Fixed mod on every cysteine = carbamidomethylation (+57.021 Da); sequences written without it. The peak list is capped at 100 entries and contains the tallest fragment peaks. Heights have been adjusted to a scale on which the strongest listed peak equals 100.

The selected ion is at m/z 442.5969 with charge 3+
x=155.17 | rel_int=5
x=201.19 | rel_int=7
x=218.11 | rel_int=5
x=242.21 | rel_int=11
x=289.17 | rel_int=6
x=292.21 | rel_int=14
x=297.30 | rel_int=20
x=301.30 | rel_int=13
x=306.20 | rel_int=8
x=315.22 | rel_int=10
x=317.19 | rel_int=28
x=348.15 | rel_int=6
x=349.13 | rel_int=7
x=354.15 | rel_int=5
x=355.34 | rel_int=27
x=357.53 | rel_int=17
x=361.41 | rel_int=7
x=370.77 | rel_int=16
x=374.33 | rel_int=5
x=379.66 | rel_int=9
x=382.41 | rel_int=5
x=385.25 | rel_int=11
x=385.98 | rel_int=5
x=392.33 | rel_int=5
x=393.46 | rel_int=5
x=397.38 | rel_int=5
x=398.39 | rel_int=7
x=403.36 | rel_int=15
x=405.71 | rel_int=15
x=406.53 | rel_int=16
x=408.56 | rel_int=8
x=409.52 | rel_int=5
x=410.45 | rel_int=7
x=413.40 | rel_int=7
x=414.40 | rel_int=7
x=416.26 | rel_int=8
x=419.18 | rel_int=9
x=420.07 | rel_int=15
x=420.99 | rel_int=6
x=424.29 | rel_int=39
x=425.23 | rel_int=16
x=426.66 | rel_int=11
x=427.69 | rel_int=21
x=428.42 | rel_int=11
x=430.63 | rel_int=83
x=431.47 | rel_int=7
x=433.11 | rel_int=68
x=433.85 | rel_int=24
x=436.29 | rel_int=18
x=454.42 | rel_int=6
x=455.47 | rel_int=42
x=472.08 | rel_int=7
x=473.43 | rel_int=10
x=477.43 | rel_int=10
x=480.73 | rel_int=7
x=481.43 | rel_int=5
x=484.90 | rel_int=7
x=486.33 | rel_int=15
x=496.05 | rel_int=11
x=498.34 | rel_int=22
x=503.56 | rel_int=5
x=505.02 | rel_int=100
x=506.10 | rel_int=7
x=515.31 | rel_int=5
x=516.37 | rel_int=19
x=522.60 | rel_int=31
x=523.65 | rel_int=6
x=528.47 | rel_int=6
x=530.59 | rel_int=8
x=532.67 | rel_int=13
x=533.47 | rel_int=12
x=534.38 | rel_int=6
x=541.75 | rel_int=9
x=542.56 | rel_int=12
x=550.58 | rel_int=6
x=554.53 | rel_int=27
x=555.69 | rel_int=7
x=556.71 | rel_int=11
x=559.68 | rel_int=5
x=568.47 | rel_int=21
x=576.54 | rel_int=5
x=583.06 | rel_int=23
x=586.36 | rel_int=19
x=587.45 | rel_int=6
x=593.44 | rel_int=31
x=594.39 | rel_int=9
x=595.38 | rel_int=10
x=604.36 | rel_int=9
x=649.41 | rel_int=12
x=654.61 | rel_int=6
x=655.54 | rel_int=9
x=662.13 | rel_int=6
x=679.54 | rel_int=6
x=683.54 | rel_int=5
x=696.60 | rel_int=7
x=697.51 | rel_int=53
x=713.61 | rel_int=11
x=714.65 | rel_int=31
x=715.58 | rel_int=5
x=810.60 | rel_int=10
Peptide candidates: {"K[+8.0142]EHIIENVISK[+8.0142]": "very strong"}
Modified residues: a heavy SILAC label on K1 and a heavy SILAC label on K11 | Precursor error: +0.2 ppm | Explained intensity: 18% | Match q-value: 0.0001 | Protein: Uncharacterized protein (NWMN_0717, A0A0H3KF48) | Protein positions: 10-20 | Species: Staphylococcus aureus | Order taken from the database: E2-H3
Ion assignments: y1 (155.17) | y2 (242.21) | b5++ (315.22) | y3 (355.34) | b3-H2O (385.25) | b3 (403.36) | y4 (454.42) | b8++ (486.33) | b4-H2O (498.34) | b4 (516.37) | y5 (568.47) | b10++ or y10-H2O++ (586.36) | y10++ (595.38) | y6 (697.51) | y7 (810.60)

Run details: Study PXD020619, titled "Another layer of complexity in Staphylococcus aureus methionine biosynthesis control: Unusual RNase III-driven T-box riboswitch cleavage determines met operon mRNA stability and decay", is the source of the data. The sample under study is from Staphylococcus aureus subsp. aureus str. Newman. Protease: trypsin. MS/MS fragmentation: CID. Fragment tolerance: 0.5 m/z.